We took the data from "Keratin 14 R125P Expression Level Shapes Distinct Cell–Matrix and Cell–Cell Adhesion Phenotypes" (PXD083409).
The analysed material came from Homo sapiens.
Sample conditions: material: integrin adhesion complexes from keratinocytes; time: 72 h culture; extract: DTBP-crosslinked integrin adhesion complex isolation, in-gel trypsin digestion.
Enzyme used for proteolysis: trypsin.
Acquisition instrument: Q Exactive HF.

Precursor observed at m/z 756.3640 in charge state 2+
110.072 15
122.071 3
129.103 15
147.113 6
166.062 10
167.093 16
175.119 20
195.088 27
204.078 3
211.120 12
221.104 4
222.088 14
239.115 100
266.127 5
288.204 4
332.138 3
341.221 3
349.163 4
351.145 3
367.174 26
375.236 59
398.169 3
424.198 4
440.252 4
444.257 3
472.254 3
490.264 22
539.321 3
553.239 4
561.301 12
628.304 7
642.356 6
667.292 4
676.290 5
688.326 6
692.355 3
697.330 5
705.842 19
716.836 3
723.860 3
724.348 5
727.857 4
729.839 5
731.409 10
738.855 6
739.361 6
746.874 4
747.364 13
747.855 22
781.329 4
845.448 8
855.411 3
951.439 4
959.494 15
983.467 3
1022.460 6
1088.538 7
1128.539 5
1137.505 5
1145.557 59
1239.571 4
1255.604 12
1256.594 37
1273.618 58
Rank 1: THQGENNGLAN(deam)SIR, 0.99
PTMs: deamidation on N11
Monoisotopic mass: 1510.7124 Da
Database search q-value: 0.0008
Protein: Laminin subunit alpha-3 (LAMA3, Q16787)
Position in protein: 2012-2025
Protein's organism: Homo sapiens
Stretches of unproven order: G8-L9
Annotation:
110.072 15 Imm-H
122.071 3 ?
129.103 15 ?
147.113 6 ?
166.062 10 ?
167.093 16 ?
175.119 20 y1
195.088 27 ?
204.078 3 ?
211.120 12 a2
221.104 4 b2-H2O
222.088 14 ?
239.115 100 b2
266.127 5 internal-HQ
288.204 4 y2
332.138 3 ?
341.221 3 ?
349.163 4 b3-H2O
351.145 3 ?
367.174 26 b3
375.236 59 y3
398.169 3 ?
424.198 4 b4
440.252 4 ?
444.257 3 ?
472.254 3 y4-H2O
490.264 22 y4
539.321 3 ?
553.239 4 b5
561.301 12 y5
628.304 7 y12-H2O++
642.356 6 ?
667.292 4 ?
676.290 5 ?
688.326 6 ?
692.355 3 ?
697.330 5 y13-NH3++
705.842 19 y13++
716.836 3 ?
723.860 3 ?
724.348 5 ?
727.857 4 ?
729.839 5 ?
731.409 10 y7
738.855 6 ?
739.361 6 ?
746.874 4 ?
747.364 13 p-H2O++
747.855 22 p-NH3++
781.329 4 b7
845.448 8 y8
855.411 3 ?
951.439 4 b9
959.494 15 y9
983.467 3 ?
1022.460 6 b10
1088.538 7 y10
1128.539 5 y11-NH3
1137.505 5 b11
1145.557 59 y11
1239.571 4 ?
1255.604 12 y12-H2O
1256.594 37 y12-NH3
1273.618 58 y12